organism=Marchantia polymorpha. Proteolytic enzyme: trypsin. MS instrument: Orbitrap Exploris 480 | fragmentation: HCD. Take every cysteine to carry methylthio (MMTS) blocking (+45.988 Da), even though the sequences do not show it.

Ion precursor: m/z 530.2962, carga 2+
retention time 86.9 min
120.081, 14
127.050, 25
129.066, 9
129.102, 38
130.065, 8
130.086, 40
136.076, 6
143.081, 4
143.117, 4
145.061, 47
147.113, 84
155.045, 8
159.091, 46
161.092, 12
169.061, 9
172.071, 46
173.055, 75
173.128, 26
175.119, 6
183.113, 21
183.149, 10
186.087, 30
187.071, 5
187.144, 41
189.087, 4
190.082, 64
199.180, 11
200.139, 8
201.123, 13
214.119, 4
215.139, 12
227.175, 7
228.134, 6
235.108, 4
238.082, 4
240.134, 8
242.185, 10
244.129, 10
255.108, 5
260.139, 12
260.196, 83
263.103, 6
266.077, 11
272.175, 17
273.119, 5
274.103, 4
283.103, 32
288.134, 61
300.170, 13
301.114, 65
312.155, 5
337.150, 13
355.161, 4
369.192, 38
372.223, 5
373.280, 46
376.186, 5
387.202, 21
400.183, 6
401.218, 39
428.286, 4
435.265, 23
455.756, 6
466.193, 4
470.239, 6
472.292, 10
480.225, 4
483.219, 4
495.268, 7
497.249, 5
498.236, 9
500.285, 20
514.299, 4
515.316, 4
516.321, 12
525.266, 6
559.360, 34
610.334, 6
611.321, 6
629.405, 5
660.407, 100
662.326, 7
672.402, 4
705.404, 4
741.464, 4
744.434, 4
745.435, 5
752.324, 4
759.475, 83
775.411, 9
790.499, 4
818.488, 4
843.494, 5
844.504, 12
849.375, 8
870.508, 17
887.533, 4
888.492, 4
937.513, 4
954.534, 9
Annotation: [(660.407, "y5"), (147.113, "y1"), (759.475, "y6"), (260.196, "y2"), (173.055, "b2"), (301.114, "b3"), (288.134, "int TW"), (145.061, "a2"), (373.280, "y3"), (159.091, "immonium W"), (130.086, "y1-NH3"), (401.218, "int TWI"), (369.192, "int VTW-H2O"), (129.102, "y1-H2O"), (559.360, "y4"), (283.103, "b3-H2O"), (186.087, "int GQ"), (173.128, "int VT-CO"), (435.265, "y7-H2O^2+"), (387.202, "int VTW"), (183.113, "int VT-H2O"), (500.285, "int VTWI"), (272.175, "int WI-CO"), (870.508, "y7-NH3"), (300.170, "int WI"), (201.123, "int VT"), (260.139, "int TW-CO"), (199.180, "int IL-CO"), (242.185, "y2-H2O"), (200.139, "int QV-CO"), (155.045, "b2-H2O"), (227.175, "int IL"), (228.134, "int QV"), (400.183, "b4"), (273.119, "a3"), (741.464, "y6-H2O"), (887.533, "y7"), (514.299, "int TWIL"), (483.219, "b5-H2O")]
Possible sequences:
1. DGQVTWILK (confidence 0.99)
Molecular formula: C49H78N12O14 | Calculated monoisotopic mass: 1058.5760 Da | Precursor error: +1.7 ppm | Intensity explained: 69% | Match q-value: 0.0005 | Residues whose order the peaks leave open: D1-G2